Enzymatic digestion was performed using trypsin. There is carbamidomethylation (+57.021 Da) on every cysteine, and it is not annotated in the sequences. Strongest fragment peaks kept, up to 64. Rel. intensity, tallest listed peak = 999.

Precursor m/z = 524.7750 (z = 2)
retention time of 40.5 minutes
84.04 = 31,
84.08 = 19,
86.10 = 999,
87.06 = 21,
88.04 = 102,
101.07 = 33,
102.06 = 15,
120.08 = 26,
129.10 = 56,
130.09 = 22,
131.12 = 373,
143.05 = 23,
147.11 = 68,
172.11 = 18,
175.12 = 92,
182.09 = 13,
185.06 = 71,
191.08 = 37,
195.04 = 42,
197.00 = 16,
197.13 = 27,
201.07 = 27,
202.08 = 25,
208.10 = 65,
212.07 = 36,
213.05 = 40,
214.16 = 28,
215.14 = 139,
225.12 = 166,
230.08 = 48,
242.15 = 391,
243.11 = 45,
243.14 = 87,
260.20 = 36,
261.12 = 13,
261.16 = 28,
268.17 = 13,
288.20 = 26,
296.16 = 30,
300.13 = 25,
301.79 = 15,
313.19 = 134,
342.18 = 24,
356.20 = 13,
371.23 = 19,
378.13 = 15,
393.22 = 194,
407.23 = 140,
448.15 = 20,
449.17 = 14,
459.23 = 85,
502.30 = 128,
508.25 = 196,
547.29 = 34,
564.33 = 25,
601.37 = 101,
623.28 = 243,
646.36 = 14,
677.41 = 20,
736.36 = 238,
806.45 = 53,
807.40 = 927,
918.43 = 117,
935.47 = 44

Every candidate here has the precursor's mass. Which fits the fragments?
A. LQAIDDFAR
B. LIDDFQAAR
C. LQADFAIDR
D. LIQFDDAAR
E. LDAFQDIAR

Candidate A, LQAIDDFAR. Matching the b and y ions to the spectrum gives 9 for A, 2 for B, 6 for C, 3 for D and 2 for E.

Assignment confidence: confident, 99%
Identified fragments: 84.04 [Q-NH3 immonium]; 86.10 [L/I immonium]; 88.04 [D immonium]; 101.07 [Q immonium]; 120.08 [F immonium]; 175.12 [y1+]; 214.16 [a2+]; 225.12 [b2-NH3+]; 242.15 [b2+]; 296.16 [b3-NH3+]; 313.19 [b3+]; 378.13 [internal DDF]; 393.22 [y3+]; 449.17 [internal DDFA]; 459.23 [y8-H2O++]; 508.25 [y4+]; 623.28 [y5+]; 736.36 [y6+]; 807.40 [y7+]; 918.43 [y8-NH3+]; 935.47 [y8+]